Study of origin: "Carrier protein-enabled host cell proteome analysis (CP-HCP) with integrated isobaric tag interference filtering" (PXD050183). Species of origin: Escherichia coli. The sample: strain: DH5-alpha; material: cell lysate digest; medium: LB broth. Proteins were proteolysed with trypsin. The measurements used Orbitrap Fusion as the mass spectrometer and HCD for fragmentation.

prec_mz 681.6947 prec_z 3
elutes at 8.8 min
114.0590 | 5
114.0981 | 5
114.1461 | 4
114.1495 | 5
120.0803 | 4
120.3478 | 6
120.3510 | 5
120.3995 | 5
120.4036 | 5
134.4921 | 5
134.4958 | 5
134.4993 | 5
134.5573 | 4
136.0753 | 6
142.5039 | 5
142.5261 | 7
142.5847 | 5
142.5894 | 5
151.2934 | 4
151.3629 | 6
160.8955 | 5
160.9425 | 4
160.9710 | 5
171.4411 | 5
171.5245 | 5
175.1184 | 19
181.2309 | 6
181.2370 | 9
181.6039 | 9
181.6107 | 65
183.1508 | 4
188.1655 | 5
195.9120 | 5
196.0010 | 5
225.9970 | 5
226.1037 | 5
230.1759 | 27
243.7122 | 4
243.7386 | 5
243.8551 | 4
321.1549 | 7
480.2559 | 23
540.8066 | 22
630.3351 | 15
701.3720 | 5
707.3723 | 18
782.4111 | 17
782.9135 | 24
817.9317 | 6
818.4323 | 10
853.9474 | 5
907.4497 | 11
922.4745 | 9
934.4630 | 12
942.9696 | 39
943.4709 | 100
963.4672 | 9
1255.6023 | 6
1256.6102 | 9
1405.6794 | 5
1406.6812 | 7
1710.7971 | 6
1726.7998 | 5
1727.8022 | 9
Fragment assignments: 120.0803 [imm F], 136.0753 [imm Y], 175.1184 [y1], 321.1549 [y2-NH3], 480.2559 [y4], 540.8066 [y7²⁺], 630.3351 [b4], 701.3720 [b5], 707.3723 [y10²⁺], 782.4111 [b10²⁺], 782.9135 [b10²⁺+i], 817.9317 [b11²⁺], 818.4323 [b11²⁺+i], 963.4672 [b7]
Candidates, best first:
1. [TMT6plex]-PSTDAFDK[TMT6plex]QDAAYR (0.85)
Formula: C84[13C]8H141N21[15N]2O29
Calculated mass: 2042.0475 Da
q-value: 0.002
Measured neutral mass: 2042.062 Da
Peptide ends: one end was not made by the enzyme